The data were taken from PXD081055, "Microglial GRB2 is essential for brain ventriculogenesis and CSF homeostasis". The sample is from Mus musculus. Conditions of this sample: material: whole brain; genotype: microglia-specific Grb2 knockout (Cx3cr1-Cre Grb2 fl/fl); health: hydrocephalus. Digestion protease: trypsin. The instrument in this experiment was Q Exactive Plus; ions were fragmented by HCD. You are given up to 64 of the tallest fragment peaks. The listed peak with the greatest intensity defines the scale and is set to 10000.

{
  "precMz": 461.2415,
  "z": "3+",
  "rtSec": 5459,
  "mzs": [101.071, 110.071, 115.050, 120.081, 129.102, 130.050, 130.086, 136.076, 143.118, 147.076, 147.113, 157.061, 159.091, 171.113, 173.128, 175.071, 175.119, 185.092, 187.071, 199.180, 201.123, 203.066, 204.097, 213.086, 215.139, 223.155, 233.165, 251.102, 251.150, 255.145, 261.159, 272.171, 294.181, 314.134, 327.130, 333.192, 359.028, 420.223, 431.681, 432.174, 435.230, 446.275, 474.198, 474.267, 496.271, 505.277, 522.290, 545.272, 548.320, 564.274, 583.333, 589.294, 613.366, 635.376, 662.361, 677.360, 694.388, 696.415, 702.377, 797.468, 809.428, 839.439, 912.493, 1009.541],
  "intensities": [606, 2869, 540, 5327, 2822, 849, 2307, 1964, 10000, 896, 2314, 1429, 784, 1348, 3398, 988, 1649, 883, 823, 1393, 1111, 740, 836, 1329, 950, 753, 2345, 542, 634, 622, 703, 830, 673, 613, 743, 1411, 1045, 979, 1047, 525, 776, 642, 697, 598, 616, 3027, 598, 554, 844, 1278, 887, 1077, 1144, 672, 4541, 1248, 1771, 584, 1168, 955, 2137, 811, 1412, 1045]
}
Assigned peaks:
- H immonium, 110.071
- y1-H2O, 129.102
- y1-NH3, 130.086
- a2, 143.118
- y1, 147.113
- W immonium, 159.091
- b2, 171.113
- int. PDT, 314.134
- y2, 333.192
- y3, 446.275
- y8-H2O 2+, 496.271
- y8 2+, 505.277
- int. PDTLH, 564.274
- y4, 583.333
- int. PDTLHI, 677.360
- y5, 696.415
- y6, 797.468
- y7, 912.493
- y8, 1009.541
Match: GISDPDTLHIWK [very strong, 99%]
Modified residues: none
Elemental formula: C63H96N16O19
Monoisotopic mass: 1380.7038 Da
Precursor error: -0.8 ppm
Explained intensity: 40%
Bonds covered: 9 of 11
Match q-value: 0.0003
Species: Mus musculus
Precursor neutral mass: 1380.703 Da
Residues the ladder does not order: G1-I2, S3-D4